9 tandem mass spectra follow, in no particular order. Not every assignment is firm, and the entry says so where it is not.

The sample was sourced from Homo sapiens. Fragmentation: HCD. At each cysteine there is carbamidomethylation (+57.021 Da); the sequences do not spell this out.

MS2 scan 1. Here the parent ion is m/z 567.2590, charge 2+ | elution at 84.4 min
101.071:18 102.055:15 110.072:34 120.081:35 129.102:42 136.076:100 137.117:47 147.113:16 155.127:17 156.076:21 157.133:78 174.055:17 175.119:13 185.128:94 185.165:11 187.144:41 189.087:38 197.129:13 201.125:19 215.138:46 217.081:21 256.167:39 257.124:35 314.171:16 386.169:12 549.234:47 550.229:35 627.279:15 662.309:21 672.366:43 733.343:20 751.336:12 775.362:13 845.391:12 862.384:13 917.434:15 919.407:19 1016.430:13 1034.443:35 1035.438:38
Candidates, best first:
  VN[Deamidated]GEAIYETH (confidence 99%)
Modifications: deamidation on N2
Calculated monoisotopic mass: 1132.5037 Da
Backbone bonds with an ion: 9 of 9
Fragment ions: 156.08 y1; 257.12 y2; 386.17 y3; 549.23 y4; 662.31 y5; 733.34 y6; 862.38 y7; 919.41 y8; 1034.44 y9; 1016.43 y9-H2O; 314.17 internal EAI; 102.06 imm(E); 110.07 imm(H); 136.08 imm(Y); 1035.44 y9 13C

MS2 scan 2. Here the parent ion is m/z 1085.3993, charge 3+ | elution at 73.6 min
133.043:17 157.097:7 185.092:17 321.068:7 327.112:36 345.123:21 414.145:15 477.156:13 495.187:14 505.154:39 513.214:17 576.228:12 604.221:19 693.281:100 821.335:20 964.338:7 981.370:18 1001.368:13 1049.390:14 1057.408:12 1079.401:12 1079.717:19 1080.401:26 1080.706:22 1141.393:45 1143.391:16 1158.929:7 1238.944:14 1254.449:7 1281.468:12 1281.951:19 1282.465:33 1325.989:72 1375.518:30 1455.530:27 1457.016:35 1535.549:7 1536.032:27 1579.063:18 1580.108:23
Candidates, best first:
  PSCCVSSCCRPQCCQSVCCQPTCCR (confidence 99%)
Modifications: only the fixed ones
Calculated monoisotopic mass: 3253.1659 Da
Backbone bonds with an ion: 15 of 24
Fragment ions: 495.19 y3; 693.28 y5; 821.34 y6; 981.37 y7; 1141.39 y8; 1158.93 y17(2+); 1238.94 y18(2+); 1282.47 y19(2+); 1325.99 y20(2+); 1375.52 y21(2+); 1455.53 y22(2+); 1535.55 y23(2+); 1579.06 y24(2+); 185.09 b2; 345.12 b3; 505.15 b4; 604.22 b5; 1254.45 b10; 964.34 b15(2+); 1281.47 b20(2+); 327.11 b3-H2O; 157.10 a2; 477.16 a4; 576.23 a5; 1079.40 precursor-H2O(3+); 1079.72 precursor-NH3(3+); 321.07 internal CC; 133.04 imm(C(cam))

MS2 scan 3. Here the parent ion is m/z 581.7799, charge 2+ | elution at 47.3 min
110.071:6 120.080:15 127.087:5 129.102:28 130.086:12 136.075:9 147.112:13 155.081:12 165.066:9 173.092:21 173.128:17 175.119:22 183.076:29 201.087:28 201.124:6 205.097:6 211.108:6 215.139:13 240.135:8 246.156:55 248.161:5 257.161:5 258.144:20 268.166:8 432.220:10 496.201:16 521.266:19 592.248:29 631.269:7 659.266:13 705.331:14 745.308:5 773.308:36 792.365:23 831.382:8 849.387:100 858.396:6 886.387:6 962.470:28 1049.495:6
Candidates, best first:
  [Acetyl]-ASIGSLCADAR (confidence 99%)
Modifications: acetylation on the N-terminus
Calculated monoisotopic mass: 1161.5448 Da
Backbone bonds with an ion: 9 of 10
Fragment ions: 175.12 y1; 246.16 y2; 432.22 y4; 592.25 y5; 705.33 y6; 792.37 y7; 849.39 y8; 962.47 y9; 1049.50 y10; 201.09 b2; 831.38 y8-H2O; 183.08 b2-H2O; 173.09 a2; 173.13 internal SI-CO; 201.12 internal SI; 240.14 internal SIG-H2O; 258.14 internal SIG

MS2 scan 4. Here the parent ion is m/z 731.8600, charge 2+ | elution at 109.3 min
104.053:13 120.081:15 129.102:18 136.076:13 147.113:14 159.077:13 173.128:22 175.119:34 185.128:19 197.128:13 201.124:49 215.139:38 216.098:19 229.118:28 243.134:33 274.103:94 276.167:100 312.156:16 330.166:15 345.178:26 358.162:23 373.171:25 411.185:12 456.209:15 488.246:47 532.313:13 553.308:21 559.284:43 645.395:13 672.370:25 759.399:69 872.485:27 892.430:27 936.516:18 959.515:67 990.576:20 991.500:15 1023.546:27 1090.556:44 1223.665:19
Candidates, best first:
  TGDVMSLSLAPDTR (confidence 99%)
Modifications: none
Calculated monoisotopic mass: 1461.7133 Da
Backbone bonds with an ion: 11 of 13
Fragment ions: 175.12 y1; 276.17 y2; 488.25 y4; 559.28 y5; 672.37 y6; 759.40 y7; 872.49 y8; 959.52 y9; 1090.56 y10; 159.08 b2; 274.10 b3; 373.17 b4; 345.18 a4; 173.13 internal SL-CO; 185.13 internal LA; 201.12 internal SL; 104.05 imm(M)

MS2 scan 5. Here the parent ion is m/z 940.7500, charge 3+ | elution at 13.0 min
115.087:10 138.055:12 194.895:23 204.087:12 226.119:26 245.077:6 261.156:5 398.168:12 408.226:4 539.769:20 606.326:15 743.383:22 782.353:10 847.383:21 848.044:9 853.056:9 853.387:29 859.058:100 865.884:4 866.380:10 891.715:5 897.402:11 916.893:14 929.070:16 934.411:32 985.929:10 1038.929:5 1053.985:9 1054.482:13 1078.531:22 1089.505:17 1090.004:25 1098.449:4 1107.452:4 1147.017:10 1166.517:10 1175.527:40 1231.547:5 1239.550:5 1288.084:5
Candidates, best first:
  EDPQGDAAQKTDTSHHDQDHPTFNK with an M+1 precursor (confidence 90%)
Modifications: none
Calculated monoisotopic mass: 2818.2179 Da
Backbone bonds with an ion: 12 of 24
Fragment ions: 261.16 y2; 408.23 y3; 606.33 y5; 743.38 y6; 782.35 y13(2+); 1053.99 y18(2+); 1089.51 y19(2+); 1147.02 y20(2+); 1175.53 y21(2+); 1239.55 y22(2+); 1288.08 y23(2+); 859.06 y23(3+); 897.40 y24(3+); 245.08 b2; 1038.93 b19(2+); 1107.45 b20(2+); 1166.52 y21-H2O(2+); 1098.45 b20-H2O(2+); 934.41 precursor-H2O(3+); 398.17 internal DPQG; 1054.48 y18(2+) 13C; 1090.00 y19(2+) 13C

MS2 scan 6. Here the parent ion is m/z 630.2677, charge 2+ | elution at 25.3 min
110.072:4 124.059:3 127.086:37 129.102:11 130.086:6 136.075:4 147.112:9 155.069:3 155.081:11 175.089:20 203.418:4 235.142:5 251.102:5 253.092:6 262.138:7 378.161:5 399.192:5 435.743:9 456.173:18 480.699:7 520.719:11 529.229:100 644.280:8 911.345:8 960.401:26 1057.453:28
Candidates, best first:
  AMPGMQNMHDK (confidence 99%)
Modifications: none
Calculated monoisotopic mass: 1258.5257 Da
Backbone bonds with an ion: 6 of 10
Fragment ions: 147.11 y1; 262.14 y2; 399.19 y3; 644.28 y5; 960.40 y8; 480.70 y8(2+); 1057.45 y9; 529.23 y9(2+); 129.10 y1-H2O; 130.09 y1-NH3; 378.16 y6-NH3(2+); 520.72 y9-NH3(2+); 175.09 a2; 127.09 internal PG-CO; 155.08 internal PG; 253.09 internal HD; 110.07 imm(H)

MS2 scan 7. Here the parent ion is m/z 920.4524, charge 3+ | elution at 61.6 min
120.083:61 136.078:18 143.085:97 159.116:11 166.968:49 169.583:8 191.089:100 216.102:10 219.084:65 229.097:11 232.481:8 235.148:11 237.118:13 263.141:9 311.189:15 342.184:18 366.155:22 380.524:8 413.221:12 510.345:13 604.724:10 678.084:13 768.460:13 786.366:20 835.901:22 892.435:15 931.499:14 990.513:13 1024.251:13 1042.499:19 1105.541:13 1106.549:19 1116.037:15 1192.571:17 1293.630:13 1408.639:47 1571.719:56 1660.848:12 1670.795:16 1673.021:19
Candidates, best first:
  [Acetyl]-LRSTFTNNLVYDTSDSDDYHLLK (confidence 60%)
Fragment ions: 510.35 y4; 1192.57 y10; 1408.64 y12; 892.44 y15(2+); 1293.63 y22-H2O(2+); 120.08 imm(F); 136.08 imm(Y)

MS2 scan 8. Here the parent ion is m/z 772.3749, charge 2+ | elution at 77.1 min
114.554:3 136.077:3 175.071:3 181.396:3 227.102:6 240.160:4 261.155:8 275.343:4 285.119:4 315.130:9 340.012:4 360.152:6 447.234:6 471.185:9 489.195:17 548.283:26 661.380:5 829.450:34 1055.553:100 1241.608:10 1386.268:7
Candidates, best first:
  SSQGEPEPAITWNK (confidence 99%)
Modifications: none
Calculated monoisotopic mass: 1542.7314 Da
Backbone bonds with an ion: 8 of 13
Fragment ions: 261.16 y2; 447.23 y3; 548.28 y4; 829.45 y7; 1055.55 y9; 1241.61 y11; 175.07 b2; 360.15 b4; 489.20 b5; 285.12 b3-H2O; 471.19 b5-H2O; 227.10 internal EP; 315.13 internal QGE

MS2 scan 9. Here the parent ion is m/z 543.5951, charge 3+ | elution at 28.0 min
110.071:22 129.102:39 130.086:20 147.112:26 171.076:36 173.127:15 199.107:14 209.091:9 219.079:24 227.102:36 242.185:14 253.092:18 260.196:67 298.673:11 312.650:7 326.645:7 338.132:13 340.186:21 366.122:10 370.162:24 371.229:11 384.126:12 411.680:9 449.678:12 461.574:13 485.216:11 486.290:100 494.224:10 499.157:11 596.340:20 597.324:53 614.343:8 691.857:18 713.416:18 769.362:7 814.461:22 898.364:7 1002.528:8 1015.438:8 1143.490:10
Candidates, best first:
  N[Deamidated]MHDKGMTVQPELK (confidence 99%)
Modifications: deamidation on N1
Calculated monoisotopic mass: 1627.7698 Da
Backbone bonds with an ion: 9 of 13
Fragment ions: 147.11 y1; 260.20 y2; 486.29 y4; 614.34 y5; 713.42 y6; 814.46 y7; 1002.53 y9; 691.86 y12(2+); 461.57 y12(3+); 499.16 b4; 1015.44 b9; 1143.49 b10; 129.10 y1-H2O; 130.09 y1-NH3; 242.19 y2-H2O; 371.23 y3-H2O; 596.34 y5-H2O; 597.32 y5-NH3; 298.67 y5-H2O(2+); 366.12 b3-H2O; 898.36 b8-H2O; 449.68 b8-H2O(2+); 219.08 a2; 199.11 internal PE-CO; 209.09 internal PE-H2O; 227.10 internal PE; 253.09 internal HD; 340.19 internal PEL; 110.07 imm(H)